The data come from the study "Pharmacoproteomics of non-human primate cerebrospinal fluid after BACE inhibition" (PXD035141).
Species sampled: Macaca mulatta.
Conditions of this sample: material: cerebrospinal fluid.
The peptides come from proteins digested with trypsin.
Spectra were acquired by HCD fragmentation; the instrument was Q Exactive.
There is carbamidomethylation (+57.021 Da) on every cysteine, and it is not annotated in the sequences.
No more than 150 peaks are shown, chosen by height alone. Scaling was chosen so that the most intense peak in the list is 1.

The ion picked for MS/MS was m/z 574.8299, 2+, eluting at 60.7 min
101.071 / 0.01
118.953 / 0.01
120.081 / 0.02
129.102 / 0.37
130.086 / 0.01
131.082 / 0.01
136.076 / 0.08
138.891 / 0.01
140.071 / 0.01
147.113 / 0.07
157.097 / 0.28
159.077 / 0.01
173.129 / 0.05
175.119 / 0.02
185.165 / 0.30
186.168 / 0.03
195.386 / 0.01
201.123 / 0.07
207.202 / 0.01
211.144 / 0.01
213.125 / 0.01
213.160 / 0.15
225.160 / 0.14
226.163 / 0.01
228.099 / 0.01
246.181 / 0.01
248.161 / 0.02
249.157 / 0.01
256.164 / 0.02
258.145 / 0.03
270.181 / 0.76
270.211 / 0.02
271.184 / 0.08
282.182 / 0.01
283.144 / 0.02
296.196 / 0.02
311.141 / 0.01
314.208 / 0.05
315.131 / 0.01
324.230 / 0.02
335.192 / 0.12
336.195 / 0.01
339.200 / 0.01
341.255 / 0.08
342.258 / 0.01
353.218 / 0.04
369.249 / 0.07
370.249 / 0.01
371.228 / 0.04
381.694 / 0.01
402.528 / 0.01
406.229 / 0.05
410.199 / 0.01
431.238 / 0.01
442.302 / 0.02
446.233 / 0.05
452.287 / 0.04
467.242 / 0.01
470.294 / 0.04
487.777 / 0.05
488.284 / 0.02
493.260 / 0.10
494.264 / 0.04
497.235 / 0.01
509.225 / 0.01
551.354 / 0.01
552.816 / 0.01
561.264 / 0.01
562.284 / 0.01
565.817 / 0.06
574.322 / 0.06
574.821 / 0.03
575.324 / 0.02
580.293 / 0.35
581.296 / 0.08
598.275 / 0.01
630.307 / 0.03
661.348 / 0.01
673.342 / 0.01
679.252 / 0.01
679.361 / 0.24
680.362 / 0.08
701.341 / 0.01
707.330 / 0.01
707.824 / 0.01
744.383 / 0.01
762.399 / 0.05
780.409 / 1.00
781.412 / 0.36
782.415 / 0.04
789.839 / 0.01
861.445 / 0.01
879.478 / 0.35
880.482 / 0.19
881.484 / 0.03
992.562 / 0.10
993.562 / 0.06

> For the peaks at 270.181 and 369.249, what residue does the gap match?
It works out to 99.068, which fits valine (V) (residue mass 99.068).

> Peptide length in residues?
Its length is 12 residues.

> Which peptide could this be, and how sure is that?
GVLVTVSSASTK
ID confidence: firm
Other possibilities: n/a

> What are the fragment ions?
147.113 is y1 +K, 248.161 is y2 +T, 335.192 is y3 +S, 406.229 is y4 +A, 493.260 is y5 +S, 580.293 is y6 +S, 679.361 is y7 +V, 780.409 is y8 +T, 879.478 is y9 +V, 992.562 is y10 +L, 157.097 is b2 +GV, 270.181 is b3 +L, 369.249 is b4 +V, 470.294 is b5 +T, 130.086 is y1-NH3, 562.284 is y6-H2O, 661.348 is y7-H2O, 762.399 is y8-H2O, 431.238 is y9-H2O^2, 487.777 is y10-H2O^2, 452.287 is b5-H2O, 551.354 is b6-H2O, 129.102 is a2, 341.255 is a4, 442.302 is a5, 131.082 is internal SA-CO, 159.077 is internal SA, 173.129 is internal VT-CO, 185.165 is internal VL-CO, 201.123 is internal VT, 213.160 is internal VL, 296.196 is internal LVT-H2O, 314.208 is internal LVT, 186.168 is internal VL-CO+i, 271.184 is b3+i, 336.195 is y3+i, 342.258 is a4+i, 370.249 is b4+i, 494.264 is y5+i, 581.296 is y6+i, 680.362 is y7+i, 781.412 is y8+i, 782.415 is y8+2i, 880.482 is y9+i, 881.484 is y9+2i, 993.562 is y10+i

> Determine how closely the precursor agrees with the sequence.
Since the calculated m/z is 574.8297, the error works out to +0.3 ppm.

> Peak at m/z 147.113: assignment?
The ion at m/z 147.113 is y1, corresponding to the last residue (K), charge 1+.

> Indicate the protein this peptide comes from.
Anti-quaternary epitope monoclonal antibody heavy chain (F1D883), residues 138 to 149; number of other genes with the same peptide: 2.

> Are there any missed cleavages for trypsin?
No missed cleavages.